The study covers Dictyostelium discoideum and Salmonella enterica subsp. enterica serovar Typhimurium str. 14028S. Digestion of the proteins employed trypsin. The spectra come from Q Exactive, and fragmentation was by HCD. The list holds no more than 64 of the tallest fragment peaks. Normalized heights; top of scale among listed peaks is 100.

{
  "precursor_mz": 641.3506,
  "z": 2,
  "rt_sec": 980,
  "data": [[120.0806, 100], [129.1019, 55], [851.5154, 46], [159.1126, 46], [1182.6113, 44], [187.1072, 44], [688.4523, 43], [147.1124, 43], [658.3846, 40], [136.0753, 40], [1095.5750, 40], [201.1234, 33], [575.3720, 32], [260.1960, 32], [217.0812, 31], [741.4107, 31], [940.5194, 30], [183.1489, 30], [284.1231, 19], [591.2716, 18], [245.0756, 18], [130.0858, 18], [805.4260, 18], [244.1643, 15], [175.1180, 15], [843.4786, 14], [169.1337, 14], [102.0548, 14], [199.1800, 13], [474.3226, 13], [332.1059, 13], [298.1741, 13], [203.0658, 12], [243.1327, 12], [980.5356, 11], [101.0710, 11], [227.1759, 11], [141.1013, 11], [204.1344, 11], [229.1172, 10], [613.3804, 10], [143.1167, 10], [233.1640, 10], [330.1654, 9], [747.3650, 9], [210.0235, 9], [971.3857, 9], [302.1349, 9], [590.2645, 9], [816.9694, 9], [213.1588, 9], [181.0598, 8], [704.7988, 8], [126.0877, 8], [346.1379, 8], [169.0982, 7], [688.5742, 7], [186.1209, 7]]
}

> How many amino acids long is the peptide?
Length: 11 residues.

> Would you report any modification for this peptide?
No reportable modification.

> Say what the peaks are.
102.0548 immonium E | 129.1019 y1-H2O | 130.0858 y1-NH3 | 136.0753 immonium Y | 147.1124 y1 | 159.1126 a2 | 169.0982 b2-H2O | 187.1072 b2 | 260.1960 y2 | 284.1231 b3-H2O | 302.1349 b3 | 332.1059 internal SDE | 474.3226 y4 | 575.3720 y5 | 688.4523 y6 | 851.5154 y7 | 1095.5750 y9 | 1182.6113 y10

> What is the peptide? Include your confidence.
VSDEYLTTILK
Match confidence: 99%

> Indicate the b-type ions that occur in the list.
b2 and b3.

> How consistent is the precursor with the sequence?
+0.2 ppm, based on a calculated m/z of 641.3505.